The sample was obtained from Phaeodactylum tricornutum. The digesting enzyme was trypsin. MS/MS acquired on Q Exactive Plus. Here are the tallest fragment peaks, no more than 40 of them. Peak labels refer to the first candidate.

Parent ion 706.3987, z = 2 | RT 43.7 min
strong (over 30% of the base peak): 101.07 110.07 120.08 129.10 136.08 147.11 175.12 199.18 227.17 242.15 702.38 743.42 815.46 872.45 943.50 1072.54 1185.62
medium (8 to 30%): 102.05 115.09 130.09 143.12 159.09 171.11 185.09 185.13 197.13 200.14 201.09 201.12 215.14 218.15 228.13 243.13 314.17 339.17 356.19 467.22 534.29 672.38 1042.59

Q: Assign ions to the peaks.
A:
m/z 101.07: immonium Q
m/z 102.05: immonium E
m/z 175.12: y1
m/z 199.18: a2
m/z 227.17: b2
m/z 314.17: int LEA
m/z 672.38: y6
m/z 743.42: y7
m/z 872.45: y8
m/z 943.50: y9
m/z 1072.54: y10
m/z 1185.62: y11

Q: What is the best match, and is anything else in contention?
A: ILLEAEANAQAIR
Estimated confidence: high
Competing matches: -

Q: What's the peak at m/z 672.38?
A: m/z 672.38 is y6: the last 6 residues (NAQAIR), charge 1+.